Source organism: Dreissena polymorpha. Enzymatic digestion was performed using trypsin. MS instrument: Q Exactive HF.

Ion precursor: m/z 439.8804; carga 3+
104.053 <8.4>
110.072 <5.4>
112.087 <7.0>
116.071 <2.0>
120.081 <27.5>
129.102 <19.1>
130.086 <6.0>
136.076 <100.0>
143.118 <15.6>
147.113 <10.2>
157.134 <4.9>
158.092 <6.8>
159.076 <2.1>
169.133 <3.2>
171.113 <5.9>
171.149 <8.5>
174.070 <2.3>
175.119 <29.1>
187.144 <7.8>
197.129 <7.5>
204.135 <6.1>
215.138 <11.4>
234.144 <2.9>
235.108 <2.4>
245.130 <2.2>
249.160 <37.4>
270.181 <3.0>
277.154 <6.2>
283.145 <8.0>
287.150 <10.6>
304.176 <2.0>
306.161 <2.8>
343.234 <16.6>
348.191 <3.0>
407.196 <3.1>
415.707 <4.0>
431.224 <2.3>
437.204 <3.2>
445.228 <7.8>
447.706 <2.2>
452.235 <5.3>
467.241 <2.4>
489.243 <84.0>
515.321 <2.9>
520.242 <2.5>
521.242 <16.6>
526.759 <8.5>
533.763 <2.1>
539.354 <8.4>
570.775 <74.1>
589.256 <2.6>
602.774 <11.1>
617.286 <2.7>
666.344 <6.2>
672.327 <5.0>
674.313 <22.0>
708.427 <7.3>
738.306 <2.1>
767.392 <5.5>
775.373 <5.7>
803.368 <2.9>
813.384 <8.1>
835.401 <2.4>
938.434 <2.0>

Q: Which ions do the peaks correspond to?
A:
136.076: Imm-Y
489.243: y8-CH4SO 2+
570.775: y9-CH4SO 2+
249.160: a2
175.119: y1
120.081: Imm-F
674.313: y6-CH4SO
521.242: y8 2+
602.774: y9 2+
104.053: Imm-M
112.087: Imm-R-NH3
158.092: y1-NH3
277.154: b2
415.707: y7-CH4SO 2+
437.204: y3
306.161: y2
617.286: y5-CH4SO
467.241: int. YFR
447.706: y7 2+
738.306: y6

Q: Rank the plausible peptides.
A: LYFRGPM[Oxidation]MMR - 90% or LYFRGPMM[Oxidation]MR - 10%
The peaks do not settle the modification site.

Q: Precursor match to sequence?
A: Calculated m/z 439.8803 implies an error of +0.1 ppm.

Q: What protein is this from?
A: Alpha-2-macroglobulin (DPMN_107739, A0A9D4K7I7), residues 831 to 840.